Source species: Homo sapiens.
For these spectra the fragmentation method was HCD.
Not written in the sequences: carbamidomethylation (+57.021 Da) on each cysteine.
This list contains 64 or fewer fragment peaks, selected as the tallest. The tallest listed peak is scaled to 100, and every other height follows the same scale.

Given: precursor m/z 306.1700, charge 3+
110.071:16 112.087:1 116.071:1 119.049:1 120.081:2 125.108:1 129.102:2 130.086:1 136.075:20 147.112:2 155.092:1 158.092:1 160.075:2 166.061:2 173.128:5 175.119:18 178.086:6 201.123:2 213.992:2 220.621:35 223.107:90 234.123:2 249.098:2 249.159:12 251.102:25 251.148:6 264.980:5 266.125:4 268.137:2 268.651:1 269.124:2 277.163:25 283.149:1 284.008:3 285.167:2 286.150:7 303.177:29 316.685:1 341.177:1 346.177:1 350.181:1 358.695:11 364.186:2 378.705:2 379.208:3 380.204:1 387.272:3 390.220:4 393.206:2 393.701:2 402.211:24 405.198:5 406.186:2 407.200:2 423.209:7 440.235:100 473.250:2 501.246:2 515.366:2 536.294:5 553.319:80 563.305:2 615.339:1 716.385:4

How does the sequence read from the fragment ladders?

Precursor m/z 306.1700, charge 3+, neutral mass 915.488 Da.

y series, reading in from the C-terminus, initial value water plus a proton (19.018):
y1 175.119: +156.101 = R
y2 303.177: +128.058 = Q
y3 440.235: +137.058 = H
y4 553.319: +113.084 = L/I
y5 716.385: +163.066 = Y
Remainder from the last y ion to MH+: 200.11 = maybe L/I + S, or T + V; order not shown

b ladder (N-terminus first), start = proton (1.007):
b2 201.123: +200.116 = maybe L/I + S, or T + V; order not shown
b3 364.186: +163.063 = Y

Putting the steps together: [gap 200.116]YLHQR. This is not a full sequence. Read L as L or I.

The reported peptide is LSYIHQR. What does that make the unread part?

The gap of 200.116 is LS, calculated 200.116.
Total: 915.493 Da calculated, 915.488 Da from the precursor.

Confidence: firm, 99%
Fragment annotation:
175.119: y1
303.177: y2
440.235: y3
220.621: y3^2+
553.319: y4
277.163: y4^2+
716.385: y5
358.695: y5^2+
402.211: y6^2+
201.123: b2
364.186: b3
158.092: y1-NH3
285.167: y2-H2O
286.150: y2-NH3
423.209: y3-NH3
536.294: y4-NH3
268.651: y4-NH3^2+
350.181: y5-NH3^2+
393.206: y6-H2O^2+
393.701: y6-NH3^2+
346.177: b3-H2O
173.128: a2
223.107: internal SY-CO
251.102: internal SY
251.148: internal IH
266.125: internal HQ
379.208: internal IHQ
501.246: internal SYIH
110.071: imm. H
112.087: imm. R-NH3
136.075: imm. Y